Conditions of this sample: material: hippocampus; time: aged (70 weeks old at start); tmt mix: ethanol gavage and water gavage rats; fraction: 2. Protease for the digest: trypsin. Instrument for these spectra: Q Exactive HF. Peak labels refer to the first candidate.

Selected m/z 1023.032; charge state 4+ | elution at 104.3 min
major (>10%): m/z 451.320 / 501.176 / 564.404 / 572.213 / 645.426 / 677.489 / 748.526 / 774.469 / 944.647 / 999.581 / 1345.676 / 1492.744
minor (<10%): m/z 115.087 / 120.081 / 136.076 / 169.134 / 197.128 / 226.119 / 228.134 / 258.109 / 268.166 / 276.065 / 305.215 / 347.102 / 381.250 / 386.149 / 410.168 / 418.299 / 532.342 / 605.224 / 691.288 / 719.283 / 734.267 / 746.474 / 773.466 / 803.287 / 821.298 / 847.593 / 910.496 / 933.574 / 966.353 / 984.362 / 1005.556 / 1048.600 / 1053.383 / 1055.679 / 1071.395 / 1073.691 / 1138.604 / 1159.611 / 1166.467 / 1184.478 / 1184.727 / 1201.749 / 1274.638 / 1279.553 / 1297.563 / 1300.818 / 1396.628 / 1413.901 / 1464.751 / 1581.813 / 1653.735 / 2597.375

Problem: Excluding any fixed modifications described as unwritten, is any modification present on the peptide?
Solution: Yes, the peptide bears a TMTpro tag on the N-terminus, carbamidomethylation on C7 and a TMTpro tag on K31.

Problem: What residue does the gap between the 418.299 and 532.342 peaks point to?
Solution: Gap of 114.043 observed, consistent with residue mass 114.043 for asparagine (N).

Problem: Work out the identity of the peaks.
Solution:
120.08  Imm-F
136.08  Imm-Y
169.13  int PV-CO
197.13  int PV
226.12  int PQ
228.13  int NL
258.11  int QE
268.17  int PVA
276.07  int C[Carbamidomethyl]D
305.22  intact tag
347.10  int C[Carbamidomethyl]DA
381.25  int PVAL
386.15  int PQC[Carbamidomethyl]
418.30  b1
451.32  y1
501.18  int PQC[Carbamidomethyl]D
532.34  b2
564.40  y2
572.21  int PQC[Carbamidomethyl]DA
605.22  int PSMSSD
645.43  b3
677.49  y3
719.28  int PQC[Carbamidomethyl]DAF
746.47  a4
748.53  y4
774.47  b4
847.59  y5
944.65  y6
999.58  b6
1055.68  y7-H2O
1073.69  y7
1159.61  b7
1184.73  y8-NH3
1201.75  y8
1274.64  b8
1300.82  y9
1345.68  b9
1413.90  y10
1464.75  a10
1492.74  b10
2597.38  y21

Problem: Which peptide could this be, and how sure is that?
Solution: [TMTpro]-INLEPQC[Carbamidomethyl]DAFPSMSSDESYSLLVQEPVALLK[TMTpro]
Assignment confidence: almost certain, 99%

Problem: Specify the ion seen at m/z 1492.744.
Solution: Identity of m/z 1492.744: b10 - the first 10 residues (INLEPQCDAF), charge 1+.

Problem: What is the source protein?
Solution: Beta-hexosaminidase subunit beta (Hexb, Q6AXR4), residues 109 to 139 (other genes whose proteins hold it: 1).